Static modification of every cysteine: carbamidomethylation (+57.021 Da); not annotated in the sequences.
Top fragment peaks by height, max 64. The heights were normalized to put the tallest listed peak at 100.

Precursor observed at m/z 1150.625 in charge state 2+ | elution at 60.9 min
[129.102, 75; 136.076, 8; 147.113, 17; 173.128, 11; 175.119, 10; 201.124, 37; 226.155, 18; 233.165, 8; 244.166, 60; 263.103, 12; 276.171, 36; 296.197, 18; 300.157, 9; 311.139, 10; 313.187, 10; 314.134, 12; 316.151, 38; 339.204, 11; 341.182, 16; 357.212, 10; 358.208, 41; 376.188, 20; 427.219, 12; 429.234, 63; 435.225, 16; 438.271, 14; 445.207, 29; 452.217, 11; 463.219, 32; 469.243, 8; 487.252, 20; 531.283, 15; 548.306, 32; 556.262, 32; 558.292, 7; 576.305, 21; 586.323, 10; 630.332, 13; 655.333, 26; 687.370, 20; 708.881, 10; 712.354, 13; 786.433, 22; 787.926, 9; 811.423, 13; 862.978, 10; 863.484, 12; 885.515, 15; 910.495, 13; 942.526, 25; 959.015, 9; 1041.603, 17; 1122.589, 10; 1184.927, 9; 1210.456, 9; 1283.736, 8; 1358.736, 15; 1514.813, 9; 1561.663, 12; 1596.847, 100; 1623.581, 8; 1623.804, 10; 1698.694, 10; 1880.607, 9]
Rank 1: LSIDFKPSEIEVGVVTVENPK
Est. probability: 99%
Share of listed intensity explained: 77% | Backbone bonds with an ion: 15 of 20
Annotation: y15 1596.847 | y1-H2O 129.102 | b4 429.234 | y2 244.166 | y3 358.208 | internal SID 316.151 | b2 201.124 | internal FK 276.171 | internal SIDF 463.219 | internal PSEIE 556.262 | a5 548.306 | internal PSEIEV 655.333 | y9 942.526 | y7 786.433 | b5 576.305 | y4 487.252 | y6 687.370 | internal IDF 376.188 | b3-H2O 296.197 | y2-H2O 226.155 | y1 147.113 | y10 1041.603 | y3-NH3 341.182 | y8 885.515 | b12 1358.736 | b11²⁺ 630.332 | internal PSE 314.134 | internal DF 263.103 | y16²⁺+i 863.484 | internal PSEI 427.219 | a2 173.128 | internal KPS 313.187 | y5 586.323 | internal GVVT 357.212 | y16²⁺ 862.978 | b14 1514.813 | y4-H2O 469.243 | y12 1283.736 | b5-H2O 558.292

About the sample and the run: Sampled organism(s): Homo sapiens. Conditions of this sample: clinical group: histologically normal; time: adult; material: monocytes; extract: basic reversed-phase peptide fractionation; method: basic reversed-phase fractionation, LTQ Orbitrap Elite; fraction: 23. Fragmentation by HCD.